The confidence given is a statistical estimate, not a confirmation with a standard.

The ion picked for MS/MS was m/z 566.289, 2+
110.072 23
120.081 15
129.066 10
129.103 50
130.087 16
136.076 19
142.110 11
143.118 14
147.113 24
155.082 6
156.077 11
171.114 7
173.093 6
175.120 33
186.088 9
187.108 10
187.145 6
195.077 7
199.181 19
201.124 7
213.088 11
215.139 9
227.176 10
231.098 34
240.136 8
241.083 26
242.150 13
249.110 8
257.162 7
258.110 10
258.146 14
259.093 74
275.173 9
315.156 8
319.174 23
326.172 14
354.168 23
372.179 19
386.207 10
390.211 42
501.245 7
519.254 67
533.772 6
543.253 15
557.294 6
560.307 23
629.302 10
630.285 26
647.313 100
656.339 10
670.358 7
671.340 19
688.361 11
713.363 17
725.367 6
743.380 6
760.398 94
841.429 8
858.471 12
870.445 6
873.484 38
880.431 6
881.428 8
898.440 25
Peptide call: EEIQEIQSR
Certainty: 70%
Other possibilities: EEIQIEQSR, probability 25%
The peaks leave doubt about the order of one residue pair.
Measured neutral mass: 1130.563 Da
Peak annotations, taking the likeliest candidate:
110.072 23 unknown
120.081 15 unknown
129.066 10 unknown
129.103 50 unknown
130.087 16 unknown
136.076 19 unknown
142.110 11 unknown
143.118 14 unknown
147.113 24 unknown
155.082 6 unknown
156.077 11 unknown
171.114 7 unknown
173.093 6 unknown
175.120 33 y1
186.088 9 unknown
187.108 10 unknown
187.145 6 unknown
195.077 7 unknown
199.181 19 unknown
201.124 7 unknown
213.088 11 unknown
215.139 9 unknown
227.176 10 unknown
231.098 34 a2
240.136 8 unknown
241.083 26 b2-H2O
242.150 13 unknown
249.110 8 unknown
257.162 7 unknown
258.110 10 unknown
258.146 14 unknown
259.093 74 b2
275.173 9 unknown
315.156 8 unknown
319.174 23 unknown
326.172 14 unknown
354.168 23 b3-H2O
372.179 19 b3
386.207 10 unknown
390.211 42 y3
501.245 7 unknown
519.254 67 unknown
533.772 6 unknown
543.253 15 unknown
557.294 6 unknown
560.307 23 unknown
629.302 10 unknown
630.285 26 unknown
647.313 100 unknown
656.339 10 unknown
670.358 7 unknown
671.340 19 unknown
688.361 11 unknown
713.363 17 unknown
725.367 6 unknown
743.380 6 unknown
760.398 94 y6
841.429 8 unknown
858.471 12 unknown
870.445 6 unknown
873.484 38 y7
880.431 6 unknown
881.428 8 unknown
898.440 25 unknown

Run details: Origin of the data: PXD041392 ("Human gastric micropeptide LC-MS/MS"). The sample was sourced from Homo sapiens. The protease used was trypsin. Acquisition details: instrument Orbitrap Fusion Lumos, fragmentation HCD.